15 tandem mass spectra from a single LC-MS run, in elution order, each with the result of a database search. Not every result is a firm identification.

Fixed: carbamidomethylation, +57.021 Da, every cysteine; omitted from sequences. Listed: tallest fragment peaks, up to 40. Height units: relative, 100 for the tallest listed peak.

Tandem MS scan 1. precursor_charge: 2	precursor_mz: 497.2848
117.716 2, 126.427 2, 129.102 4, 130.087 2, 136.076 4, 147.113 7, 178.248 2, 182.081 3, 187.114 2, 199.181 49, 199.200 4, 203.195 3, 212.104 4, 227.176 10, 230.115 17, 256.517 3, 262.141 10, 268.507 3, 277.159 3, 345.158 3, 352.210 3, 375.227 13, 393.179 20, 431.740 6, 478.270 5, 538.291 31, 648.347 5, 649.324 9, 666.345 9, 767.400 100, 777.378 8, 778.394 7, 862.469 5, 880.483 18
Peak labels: 147.113 [y1 +K]; 262.141 [y2 +D]; 375.227 [y3 +L]; 538.291 [y4 +Y]; 666.345 [y5 +Q]; 767.400 [y6 +T]; 880.483 [y7 +L]; 227.176 [b2 +LL]; 129.102 [y1-H2O]; 130.087 [y1-NH3]; 649.324 [y5-NH3]; 862.469 [y7-H2O]; 431.740 [y7-H2O²⁺]; 199.181 [a2]; 212.104 [int TQ-H2O]; 230.115 [int TQ]; 393.179 [int TQY]; 136.076 [imm. Y]
Match: LLTQYLDK - almost certain, 99%
PTMs: none | Calculated monoisotopic mass: 992.5542 Da | Backbone bonds with an ion: 7 of 7

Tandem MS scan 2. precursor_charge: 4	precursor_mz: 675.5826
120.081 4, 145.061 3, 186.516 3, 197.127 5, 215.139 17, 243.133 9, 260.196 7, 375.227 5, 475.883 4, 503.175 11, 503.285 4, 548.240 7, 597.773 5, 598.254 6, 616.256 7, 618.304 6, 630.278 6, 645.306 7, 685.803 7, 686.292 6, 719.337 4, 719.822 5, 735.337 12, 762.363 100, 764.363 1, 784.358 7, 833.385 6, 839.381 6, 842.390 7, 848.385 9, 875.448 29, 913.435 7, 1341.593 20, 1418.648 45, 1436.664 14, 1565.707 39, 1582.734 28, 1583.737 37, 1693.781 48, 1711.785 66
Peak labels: 260.196 [y2 +IK]; 375.227 [y3 +D]; 503.285 [y4 +Q]; 618.304 [y5 +D]; 762.363 [y7 +SG]; 875.448 [y8 +I]; 243.133 [b2 +EI]; 1436.664 [b12]; 1583.737 [b13 +F]; 1711.785 [b14 +Q]; 764.363 [b7-NH3]; 645.306 [b11-H2O²⁺]; 1418.648 [b12-H2O]; 1565.707 [b13-H2O]; 1693.781 [b14-H2O]; 215.139 [a2]; 145.061 [int SG]; 120.081 [imm. F]
Match: EIVTSNHFNHQEFQIISGDQDIK - highly likely, 90%
PTMs: none | Calculated monoisotopic mass: 2698.2987 Da | Backbone bonds with an ion: 10 of 22

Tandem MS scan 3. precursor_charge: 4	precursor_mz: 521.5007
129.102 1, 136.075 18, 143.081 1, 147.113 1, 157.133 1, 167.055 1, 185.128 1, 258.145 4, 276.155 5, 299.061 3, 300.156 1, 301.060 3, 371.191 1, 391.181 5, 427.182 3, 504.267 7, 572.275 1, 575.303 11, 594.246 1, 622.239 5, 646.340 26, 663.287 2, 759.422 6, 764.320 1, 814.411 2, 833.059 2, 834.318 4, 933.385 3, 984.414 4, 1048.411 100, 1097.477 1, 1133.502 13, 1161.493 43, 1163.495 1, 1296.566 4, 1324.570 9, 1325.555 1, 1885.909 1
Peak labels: 147.113 [y1 +K]; 276.155 [y2 +E]; 391.181 [y3 +D]; 504.267 [y4 +L]; 575.303 [y5 +A]; 646.340 [y6 +A]; 759.422 [y7 +I]; 622.239 [b5]; 834.318 [b7 +PD]; 933.385 [b8 +V]; 1048.411 [b9 +D]; 1161.493 [b10 +I]; 1324.570 [b11 +Y]; 129.102 [y1-H2O]; 258.145 [y2-H2O]; 984.414 [b9-CH4SO]; 594.246 [a5]; 1133.502 [a10]; 1296.566 [a11]; 143.081 [int AA]; 157.133 [int IA-CO]; 185.128 [int IA]; 300.156 [int ALD]; 371.191 [int AALD]; 427.182 [int PDVD]; 136.075 [imm. Y]
Match: M[Oxidation]HEAHPDVDIYIAALDEK - almost certain, 99%
PTMs: oxidation on M1 | Calculated monoisotopic mass: 2081.9728 Da | Backbone bonds with an ion: 12 of 17 | Taxon: Staphylococcus aureus

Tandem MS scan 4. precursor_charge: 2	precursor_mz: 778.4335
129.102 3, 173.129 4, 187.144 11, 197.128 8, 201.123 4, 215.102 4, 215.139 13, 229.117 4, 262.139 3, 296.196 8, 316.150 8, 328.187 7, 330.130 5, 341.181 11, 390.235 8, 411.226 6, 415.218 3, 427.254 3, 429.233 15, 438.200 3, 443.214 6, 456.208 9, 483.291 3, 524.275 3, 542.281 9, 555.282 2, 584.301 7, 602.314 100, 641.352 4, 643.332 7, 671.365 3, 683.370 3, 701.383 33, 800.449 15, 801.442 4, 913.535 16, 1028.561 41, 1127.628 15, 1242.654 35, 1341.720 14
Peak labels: 262.139 [y2 +DK]; 390.235 [y3 +K]; 602.314 [y5 +PD]; 701.383 [y6 +V]; 800.449 [y7 +V]; 913.535 [y8 +L]; 1028.561 [y9 +D]; 1127.628 [y10 +V]; 1242.654 [y11 +D]; 1341.720 [y12 +V]; 671.365 [y12²⁺]; 215.139 [b2 +LT]; 429.233 [b4 +VD]; 643.332 [b6 +VD]; 129.102 [y1-H2O]; 584.301 [y5-H2O]; 683.370 [y6-H2O]; 197.128 [b2-H2O]; 296.196 [b3-H2O]; 411.226 [b4-H2O]; 187.144 [a2]; 173.129 [int TV-CO]; 201.123 [int TV]; 215.102 [int VD]; 229.117 [int DL]; 316.150 [int TVD]; 328.187 [int VDL]; 330.130 [int DVD]; 341.181 [int PDK]; 415.218 [int TVDV]; 427.254 [int VDLV]; 443.214 [int DVDL]; 456.208 [int PDKD]
Match: LTVDVDLVVPDKDK - almost certain, 99%
PTMs: none | Calculated monoisotopic mass: 1554.8505 Da | Backbone bonds with an ion: 10 of 13 | Taxon: Staphylococcus aureus

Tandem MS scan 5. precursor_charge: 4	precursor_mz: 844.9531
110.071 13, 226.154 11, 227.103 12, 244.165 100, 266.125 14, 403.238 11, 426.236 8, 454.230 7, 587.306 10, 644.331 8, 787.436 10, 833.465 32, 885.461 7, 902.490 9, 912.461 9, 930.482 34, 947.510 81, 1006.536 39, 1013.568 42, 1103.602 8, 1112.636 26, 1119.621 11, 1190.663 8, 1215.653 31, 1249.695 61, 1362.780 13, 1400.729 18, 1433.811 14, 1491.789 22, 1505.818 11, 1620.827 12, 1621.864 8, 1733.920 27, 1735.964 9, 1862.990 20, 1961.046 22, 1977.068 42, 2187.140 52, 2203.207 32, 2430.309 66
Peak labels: 244.165 [y2 +PK]; 1013.568 [y9]; 1112.636 [y10 +V]; 1249.695 [y11 +H]; 1362.780 [y12 +I]; 1433.811 [y13 +A]; 1977.068 [y18]; 2430.309 [y23]; 1215.653 [y23²⁺]; 266.125 [b2 +HQ]; 833.465 [b7]; 947.510 [b8 +N]; 587.306 [b10²⁺ +PE]; 644.331 [b12²⁺ +GG]; 1400.729 [b13 +I]; 226.154 [y2-H2O]; 930.482 [b8-NH3]; 227.103 [int PE]; 454.230 [int LNPE]; 110.071 [imm. H]
Match: HQKPTQLNPEGGILETEAAIHVSNVQLLDPK - highly likely, 90%
PTMs: none | Calculated monoisotopic mass: 3375.7787 Da | Backbone bonds with an ion: 12 of 30 | Taxon: Staphylococcus aureus

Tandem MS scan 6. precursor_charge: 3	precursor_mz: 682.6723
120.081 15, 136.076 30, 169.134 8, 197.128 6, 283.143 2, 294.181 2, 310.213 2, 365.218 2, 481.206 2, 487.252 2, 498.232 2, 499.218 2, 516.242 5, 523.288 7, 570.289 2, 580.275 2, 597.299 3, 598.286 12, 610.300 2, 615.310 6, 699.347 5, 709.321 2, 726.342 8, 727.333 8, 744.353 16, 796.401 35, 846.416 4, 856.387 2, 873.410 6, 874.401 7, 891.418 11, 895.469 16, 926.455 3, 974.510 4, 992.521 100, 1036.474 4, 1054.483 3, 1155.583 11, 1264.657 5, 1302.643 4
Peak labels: 294.181 [y2 +FK]; 365.218 [y3 +A]; 523.288 [y5 +GT]; 796.401 [y7 +LC]; 895.469 [y8 +V]; 992.521 [y9 +P]; 1155.583 [y10 +Y]; 1302.643 [y11 +F]; 516.242 [b5]; 615.310 [b6 +V]; 744.353 [b7 +E]; 891.418 [b8 +F]; 1054.483 [b9 +Y]; 974.510 [y9-H2O]; 283.143 [b3-H2O]; 498.232 [b5-H2O]; 499.218 [b5-NH3]; 597.299 [b6-H2O]; 598.286 [b6-NH3]; 726.342 [b7-H2O]; 727.333 [b7-NH3]; 873.410 [b8-H2O]; 874.401 [b8-NH3]; 1036.474 [b9-H2O]; 169.134 [int PV-CO]; 197.128 [int PV]; 310.213 [int PVL]; 120.081 [imm. F]; 136.076 [imm. Y]
Match: QATTNVEFYPVLCGTAFK - almost certain, 99%
PTMs: only the fixed ones | Calculated monoisotopic mass: 2044.9928 Da | Backbone bonds with an ion: 10 of 17 | Taxon: Staphylococcus aureus

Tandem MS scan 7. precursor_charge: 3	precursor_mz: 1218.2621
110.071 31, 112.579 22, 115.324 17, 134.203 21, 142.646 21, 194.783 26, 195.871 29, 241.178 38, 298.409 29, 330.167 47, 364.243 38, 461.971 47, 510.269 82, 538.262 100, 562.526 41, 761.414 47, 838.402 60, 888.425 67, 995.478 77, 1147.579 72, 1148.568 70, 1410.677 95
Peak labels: 761.414 [y6]; 1147.579 [y10]; 330.167 [b3 +SIE]; 538.262 [b5 +AH]; 1148.568 [b11]; 838.402 [b15²⁺]; 510.269 [a5]; 110.071 [imm. H]
Match: SIEAHPNATVQFNHEVVDFEQLSNGQWEVTVK - about even, 60% or none of these - about even, 40%

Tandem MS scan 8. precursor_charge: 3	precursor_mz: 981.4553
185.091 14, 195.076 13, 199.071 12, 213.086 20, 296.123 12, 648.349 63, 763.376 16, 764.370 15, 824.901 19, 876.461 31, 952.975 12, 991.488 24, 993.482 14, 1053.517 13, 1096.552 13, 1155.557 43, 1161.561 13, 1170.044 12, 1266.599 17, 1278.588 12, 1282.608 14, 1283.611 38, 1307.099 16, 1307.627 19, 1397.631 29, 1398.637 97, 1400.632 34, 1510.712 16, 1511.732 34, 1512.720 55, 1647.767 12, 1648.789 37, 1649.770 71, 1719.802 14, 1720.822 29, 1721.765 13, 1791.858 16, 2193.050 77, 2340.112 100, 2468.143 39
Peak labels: 648.349 [y6]; 763.376 [y7 +D]; 876.461 [y8 +I]; 991.488 [y9 +D]; 1282.608 [y11 +QY]; 1397.631 [y12 +D]; 1510.712 [y13 +I]; 1647.767 [y14 +H]; 1398.637 [y26-NH3²⁺]; 213.086 [b2-H2O]
Match: ETTGSEFSSNLAAHIDQYDIDAMTGIR - highly likely, 90%
PTMs: none | Calculated monoisotopic mass: 2941.3400 Da | Backbone bonds with an ion: 8 of 26 | Taxon: Staphylococcus aureus

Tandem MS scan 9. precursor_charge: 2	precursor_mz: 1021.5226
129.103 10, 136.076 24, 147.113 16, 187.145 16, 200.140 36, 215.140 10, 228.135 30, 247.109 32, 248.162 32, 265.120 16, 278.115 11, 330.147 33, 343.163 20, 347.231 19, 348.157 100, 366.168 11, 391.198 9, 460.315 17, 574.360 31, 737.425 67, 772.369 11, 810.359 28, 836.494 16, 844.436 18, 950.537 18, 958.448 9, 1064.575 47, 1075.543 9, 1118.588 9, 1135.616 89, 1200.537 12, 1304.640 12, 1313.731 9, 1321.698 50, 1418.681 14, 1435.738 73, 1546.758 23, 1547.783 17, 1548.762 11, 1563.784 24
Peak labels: 147.113 [y1 +K]; 248.162 [y2 +T]; 347.231 [y3 +V]; 460.315 [y4 +L]; 574.360 [y5 +N]; 737.425 [y6 +Y]; 836.494 [y7 +V]; 950.537 [y8 +N]; 1064.575 [y9 +N]; 1135.616 [y10 +A]; 1321.698 [y11 +W]; 1435.738 [y12 +N]; 265.120 [b2 +YT]; 366.168 [b3 +T]; 129.103 [y1-H2O]; 1118.588 [y10-NH3]; 247.109 [b2-H2O]; 348.157 [b3-H2O]; 187.145 [int TI-CO]; 200.140 [int NL-CO]; 215.140 [int TI]; 228.135 [int NL]; 278.115 [int YN]; 391.198 [int YNL]; 136.076 [imm. Y]
Match: YTTIQNWANNVYNLVTK - almost certain, 99%
PTMs: none | Calculated monoisotopic mass: 2041.0269 Da | Backbone bonds with an ion: 14 of 16 | Taxon: Staphylococcus aureus

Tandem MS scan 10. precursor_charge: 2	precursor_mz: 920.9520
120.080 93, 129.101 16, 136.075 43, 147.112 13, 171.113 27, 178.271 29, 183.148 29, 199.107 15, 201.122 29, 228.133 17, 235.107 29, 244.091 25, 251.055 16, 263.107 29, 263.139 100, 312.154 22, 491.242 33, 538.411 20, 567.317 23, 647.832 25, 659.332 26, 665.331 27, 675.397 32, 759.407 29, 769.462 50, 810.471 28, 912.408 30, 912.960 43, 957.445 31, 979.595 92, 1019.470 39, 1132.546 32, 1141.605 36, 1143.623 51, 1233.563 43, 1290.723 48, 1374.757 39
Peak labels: 147.112 [y1 +K]; 491.242 [y5]; 1019.470 [y10]; 1132.546 [y11 +I]; 171.113 [b2 +LG]; 129.101 [y1-H2O]; 120.080 [imm. F]; 136.075 [imm. Y]
Match: LGFDYLIDNLADSAEGK - highly likely, 90%
PTMs: none | Calculated monoisotopic mass: 1839.8891 Da | Backbone bonds with an ion: 5 of 16 | Taxon: Staphylococcus aureus

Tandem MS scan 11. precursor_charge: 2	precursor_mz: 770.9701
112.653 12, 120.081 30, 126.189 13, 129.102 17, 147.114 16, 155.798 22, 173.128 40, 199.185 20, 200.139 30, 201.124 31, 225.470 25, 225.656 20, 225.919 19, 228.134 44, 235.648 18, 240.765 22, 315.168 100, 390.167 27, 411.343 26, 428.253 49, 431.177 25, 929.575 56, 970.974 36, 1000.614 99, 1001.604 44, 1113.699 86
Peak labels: 147.114 [y1 +K]; 929.575 [y8]; 1000.614 [y9 +A]; 1113.699 [y10 +L]; 201.124 [b2 +SL]; 315.168 [b3 +N]; 428.253 [b4 +L]; 129.102 [y1-H2O]; 173.128 [a2]; 200.139 [int LN-CO]; 228.134 [int LN]
Match: SLNLLASQVLEIIK - highly likely, 90%
PTMs: none | Calculated monoisotopic mass: 1539.9236 Da | Backbone bonds with an ion: 6 of 13

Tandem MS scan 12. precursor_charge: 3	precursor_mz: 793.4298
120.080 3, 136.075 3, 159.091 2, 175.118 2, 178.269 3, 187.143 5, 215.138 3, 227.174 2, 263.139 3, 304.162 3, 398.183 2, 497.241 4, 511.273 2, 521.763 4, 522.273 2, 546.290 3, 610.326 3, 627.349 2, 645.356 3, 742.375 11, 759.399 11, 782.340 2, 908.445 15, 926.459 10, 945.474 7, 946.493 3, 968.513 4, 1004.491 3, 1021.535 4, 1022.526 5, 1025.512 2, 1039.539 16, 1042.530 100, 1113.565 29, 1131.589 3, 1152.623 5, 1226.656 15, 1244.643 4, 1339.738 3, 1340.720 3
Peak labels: 175.118 [y1 +R]; 304.162 [y2 +E]; 546.290 [y4 +IE]; 645.356 [y5 +V]; 759.399 [y6 +N]; 945.474 [y7 +W]; 1042.530 [y8 +P]; 521.763 [y8²⁺]; 1113.565 [y9 +A]; 1226.656 [y10 +L]; 1339.738 [y11 +L]; 215.138 [b2 +TL]; 627.349 [b6]; 742.375 [b7 +D]; 926.459 [b9 +PS]; 1039.539 [b10 +I]; 1152.623 [b11 +L]; 1025.512 [y8-NH3]; 497.241 [b5-NH3]; 610.326 [b6-NH3]; 908.445 [b9-H2O]; 1021.535 [b10-H2O]; 1022.526 [b10-NH3]; 187.143 [a2]; 227.174 [int IL]; 398.183 [int PWN]; 159.091 [imm. W]
Match: TLQGNLDPSILLAPWNVIEER - almost certain, 99%
PTMs: none | Calculated monoisotopic mass: 2377.2642 Da | Backbone bonds with an ion: 14 of 20 | Taxon: Staphylococcus aureus

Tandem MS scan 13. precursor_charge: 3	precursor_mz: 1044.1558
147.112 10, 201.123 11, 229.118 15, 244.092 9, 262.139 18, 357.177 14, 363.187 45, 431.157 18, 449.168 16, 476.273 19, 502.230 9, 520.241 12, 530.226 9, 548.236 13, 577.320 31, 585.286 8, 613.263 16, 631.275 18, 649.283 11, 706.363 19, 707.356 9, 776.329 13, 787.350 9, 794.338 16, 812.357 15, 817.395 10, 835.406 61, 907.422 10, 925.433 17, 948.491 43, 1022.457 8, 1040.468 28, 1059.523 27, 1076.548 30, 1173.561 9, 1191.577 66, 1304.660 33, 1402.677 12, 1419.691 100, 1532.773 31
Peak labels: 147.112 [y1 +K]; 262.139 [y2 +D]; 363.187 [y3 +T]; 476.273 [y4 +I]; 577.320 [y5 +T]; 706.363 [y6 +E]; 835.406 [y7 +E]; 948.491 [y8 +L]; 1076.548 [y9 +Q]; 1191.577 [y10 +D]; 1304.660 [y11 +L]; 1419.691 [y12 +D]; 1532.773 [y13 +I]; 449.168 [b4]; 548.236 [b5 +V]; 649.283 [b6 +T]; 925.433 [b8 +YL]; 1040.468 [b9 +D]; 817.395 [y7-H2O]; 1059.523 [y9-NH3]; 1173.561 [y10-H2O]; 431.157 [b4-H2O]; 530.226 [b5-H2O]; 631.275 [b6-H2O]; 794.338 [b7-H2O]; 907.422 [b8-H2O]; 1022.457 [b9-H2O]; 520.241 [a5]; 201.123 [int VT]; 229.118 [int LD]; 244.092 [int DQ]; 357.177 [int LDQ]
Match: EGFDVTYLDVDDTGAIDLDQLEETITDK - almost certain, 99%
PTMs: none | Calculated monoisotopic mass: 3129.4401 Da | Backbone bonds with an ion: 18 of 27

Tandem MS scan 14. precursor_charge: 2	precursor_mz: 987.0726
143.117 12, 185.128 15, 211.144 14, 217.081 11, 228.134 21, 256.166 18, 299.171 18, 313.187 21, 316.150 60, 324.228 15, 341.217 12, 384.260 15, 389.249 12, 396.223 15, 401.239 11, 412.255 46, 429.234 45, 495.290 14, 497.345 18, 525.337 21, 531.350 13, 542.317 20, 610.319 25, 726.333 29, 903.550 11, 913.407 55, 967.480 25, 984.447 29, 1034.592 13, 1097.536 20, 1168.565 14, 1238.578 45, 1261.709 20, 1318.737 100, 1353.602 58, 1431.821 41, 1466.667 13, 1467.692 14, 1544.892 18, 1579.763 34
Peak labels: 531.350 [y5]; 903.550 [y9]; 1034.592 [y10 +M]; 1261.709 [y13 +GGI]; 1318.737 [y14 +G]; 1431.821 [y15 +I]; 1544.892 [y16 +L]; 217.081 [b2 +TD]; 316.150 [b3 +V]; 429.234 [b4 +I]; 542.317 [b5 +L]; 401.239 [a4]; 228.134 [int IGG]; 341.217 [int LIGG]
Match: TDVILIGGGIMSATLGTLLK - highly likely, 90%
PTMs: none | Calculated monoisotopic mass: 1972.1278 Da | Backbone bonds with an ion: 9 of 19 | Taxon: Staphylococcus aureus

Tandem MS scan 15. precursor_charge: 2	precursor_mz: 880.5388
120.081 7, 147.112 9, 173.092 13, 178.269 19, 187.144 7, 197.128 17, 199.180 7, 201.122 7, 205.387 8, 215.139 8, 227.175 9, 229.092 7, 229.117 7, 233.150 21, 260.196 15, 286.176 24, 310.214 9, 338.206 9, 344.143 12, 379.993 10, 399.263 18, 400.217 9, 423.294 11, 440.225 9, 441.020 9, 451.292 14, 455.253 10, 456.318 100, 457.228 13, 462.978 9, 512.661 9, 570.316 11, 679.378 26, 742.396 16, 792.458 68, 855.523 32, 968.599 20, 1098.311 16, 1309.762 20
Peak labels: 147.112 [y1 +K]; 260.196 [y2 +I]; 456.318 [y4 +PV]; 855.523 [y8]; 968.599 [y9 +I]; 1309.762 [y12 +NNL]; 338.206 [b3 +[Gln->pyro-Glu]-QLL]; 451.292 [b4 +I]; 679.378 [b6 +NN]; 792.458 [b7 +L]; 197.128 [a2]; 310.214 [a3]; 423.294 [a4]; 199.180 [int LL-CO]; 201.122 [int IS]; 227.175 [int LL]; 229.092 [int NN]; 400.217 [int ISQA]
Match: [Gln->pyro-Glu]-QLLINNLISQAIPVIK - almost certain, 99%
PTMs: cyclisation to pyroglutamate on the N-terminus | Calculated monoisotopic mass: 1759.0608 Da | Backbone bonds with an ion: 8 of 15

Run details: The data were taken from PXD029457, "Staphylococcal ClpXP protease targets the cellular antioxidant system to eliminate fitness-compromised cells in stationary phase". Biological source: Staphylococcus aureus. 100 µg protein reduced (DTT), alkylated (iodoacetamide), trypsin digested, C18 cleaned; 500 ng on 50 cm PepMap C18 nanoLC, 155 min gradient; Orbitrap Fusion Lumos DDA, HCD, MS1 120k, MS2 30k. The digestion used trypsin. Acquired on Orbitrap Fusion Lumos.